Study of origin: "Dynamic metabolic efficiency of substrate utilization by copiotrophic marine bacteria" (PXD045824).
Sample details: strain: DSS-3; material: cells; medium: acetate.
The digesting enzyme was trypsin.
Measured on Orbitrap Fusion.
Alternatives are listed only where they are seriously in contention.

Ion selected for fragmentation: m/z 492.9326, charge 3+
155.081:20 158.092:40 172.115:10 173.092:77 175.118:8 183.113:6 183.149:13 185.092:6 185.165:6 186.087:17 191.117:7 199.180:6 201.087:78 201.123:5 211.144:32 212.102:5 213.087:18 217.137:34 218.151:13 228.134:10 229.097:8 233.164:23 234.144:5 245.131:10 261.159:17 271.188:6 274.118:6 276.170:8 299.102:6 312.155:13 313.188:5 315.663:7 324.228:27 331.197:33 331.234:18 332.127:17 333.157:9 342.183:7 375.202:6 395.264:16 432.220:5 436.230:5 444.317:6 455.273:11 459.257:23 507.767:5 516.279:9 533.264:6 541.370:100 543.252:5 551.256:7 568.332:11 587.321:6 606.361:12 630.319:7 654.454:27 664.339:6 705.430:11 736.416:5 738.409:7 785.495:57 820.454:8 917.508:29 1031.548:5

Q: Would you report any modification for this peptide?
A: No.

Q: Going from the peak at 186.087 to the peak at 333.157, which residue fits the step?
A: A difference of 147.070 is observed; it matches phenylalanine (F), residue mass 147.068.

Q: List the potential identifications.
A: NAFLNPDVFKPSK, probability 99%

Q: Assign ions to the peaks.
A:
a2	158.092
b2	186.087
y2	234.144
int. PDV	312.155
y3-H2O	313.188
y3	331.197
b3	333.157
int. FLN	375.202
y8²⁺	459.257
y9-NH3²⁺	507.767
y9²⁺	516.279
b5-NH3	543.252
int. PDVFK	587.321
y5	606.361
y6	705.430
y7	820.454
y8	917.508
y9	1031.548

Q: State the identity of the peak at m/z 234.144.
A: m/z 234.144 is due to y2, that is, the last 2 residues (SK), charge 1+.

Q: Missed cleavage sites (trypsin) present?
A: Count: 0.

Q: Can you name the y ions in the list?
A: y2, y3, y5, y6, y7, y8 and y9.

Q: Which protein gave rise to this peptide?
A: site-specific DNA-methyltransferase (adenine-specific) (SPO1926, Q5LS45, Ruegeria pomeroyi), residues 142 to 154.